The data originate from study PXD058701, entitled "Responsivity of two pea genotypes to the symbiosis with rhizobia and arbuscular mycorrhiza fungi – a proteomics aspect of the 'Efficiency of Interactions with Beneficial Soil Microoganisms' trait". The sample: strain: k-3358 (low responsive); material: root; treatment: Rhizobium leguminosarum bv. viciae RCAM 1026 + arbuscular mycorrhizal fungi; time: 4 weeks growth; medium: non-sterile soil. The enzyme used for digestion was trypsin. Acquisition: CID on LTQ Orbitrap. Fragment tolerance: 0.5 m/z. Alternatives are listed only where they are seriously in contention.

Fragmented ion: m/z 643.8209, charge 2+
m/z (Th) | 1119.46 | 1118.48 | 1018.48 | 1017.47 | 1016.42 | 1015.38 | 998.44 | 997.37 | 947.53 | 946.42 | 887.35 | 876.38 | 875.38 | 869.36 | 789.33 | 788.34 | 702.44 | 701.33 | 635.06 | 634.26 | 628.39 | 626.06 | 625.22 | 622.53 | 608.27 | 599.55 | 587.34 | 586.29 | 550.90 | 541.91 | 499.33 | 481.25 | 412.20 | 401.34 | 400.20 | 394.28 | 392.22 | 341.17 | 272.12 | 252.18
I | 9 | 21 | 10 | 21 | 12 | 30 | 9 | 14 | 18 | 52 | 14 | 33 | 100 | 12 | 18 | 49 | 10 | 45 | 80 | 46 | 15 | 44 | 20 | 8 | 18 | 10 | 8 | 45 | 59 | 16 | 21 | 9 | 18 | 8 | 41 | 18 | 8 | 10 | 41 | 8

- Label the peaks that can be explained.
  * 272.12 = y2
* 400.20 = y3
* 499.33 = y4
* 701.33 = y6
* 788.34 = y7
* 875.38 = y8
* 946.42 = y9
* 1017.47 = y10
* 1118.48 = y11
* 608.27 = y12++
* 341.17 = b4
* 412.20 = b5
* 887.35 = b10
* 1015.38 = b11
* 252.18 = b3-H2O
* 394.28 = b5-H2O
* 869.36 = b10-H2O
* 997.37 = b11-H2O
* 481.25 = b6-H2O or y4-H2O
* 586.29 = y5 or b7
* 635.06 = precursor-H2O++
* 401.34 = y3 13C
* 702.44 = y6 13C
* 789.33 = y7 13C
* 876.38 = y8 13C
* 947.53 = y9 13C
* 1016.42 = b11 13C
* 1018.48 = y10 13C
* 1119.46 = y11 13C

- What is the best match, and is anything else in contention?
  * APTAASSDSVQPR (0.99)

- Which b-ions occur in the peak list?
  b4, b5, b10 and b11.

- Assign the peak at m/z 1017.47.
  Identity of m/z 1017.47: y10 - the last 10 residues (AASSDSVQPR), charge 1+.

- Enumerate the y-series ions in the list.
  y2, y3, y4, y6, y7, y8, y9, y10, y11 and y12.